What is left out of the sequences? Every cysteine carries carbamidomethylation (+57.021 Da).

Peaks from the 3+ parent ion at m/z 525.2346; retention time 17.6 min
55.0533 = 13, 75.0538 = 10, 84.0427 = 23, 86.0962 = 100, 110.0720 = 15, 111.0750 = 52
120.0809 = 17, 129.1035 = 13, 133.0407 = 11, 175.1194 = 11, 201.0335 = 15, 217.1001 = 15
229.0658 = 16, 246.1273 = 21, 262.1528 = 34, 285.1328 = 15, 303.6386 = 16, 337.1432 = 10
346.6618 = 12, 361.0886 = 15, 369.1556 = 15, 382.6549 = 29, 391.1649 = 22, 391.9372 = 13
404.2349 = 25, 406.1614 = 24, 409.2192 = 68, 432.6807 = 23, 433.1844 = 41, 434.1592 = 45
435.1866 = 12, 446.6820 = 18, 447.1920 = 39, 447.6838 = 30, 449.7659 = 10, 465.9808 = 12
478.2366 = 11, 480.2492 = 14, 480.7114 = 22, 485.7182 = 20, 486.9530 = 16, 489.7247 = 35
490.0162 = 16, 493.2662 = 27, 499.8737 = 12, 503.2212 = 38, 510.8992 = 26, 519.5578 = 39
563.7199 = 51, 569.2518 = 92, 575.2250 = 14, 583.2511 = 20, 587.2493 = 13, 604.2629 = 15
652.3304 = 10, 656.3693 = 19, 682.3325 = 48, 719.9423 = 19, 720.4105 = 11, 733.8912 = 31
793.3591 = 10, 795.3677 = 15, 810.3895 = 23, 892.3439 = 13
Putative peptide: [+27.9949]-MHHIGCQLCFSR (80%)
Measured neutral mass: 1572.682 Da
Peak assignments:
86.0962  imm L/I
569.2518  y4
409.2192  y3
682.3325  y5
434.1592  b3
519.5578  precursor-17^3
503.2212  b8^2
262.1528  y2
382.6549  b6^2
406.1614  a3
810.3895  y6
485.7182  y7^2
446.6820  b7^2
120.0809  imm F
604.2629  b5
110.0720  imm H
285.1328  y4^2
892.3439  b7
175.1194  y1
793.3591  y6-17

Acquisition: Proteins were proteolysed with trypsin. For these spectra the fragmentation method was CID.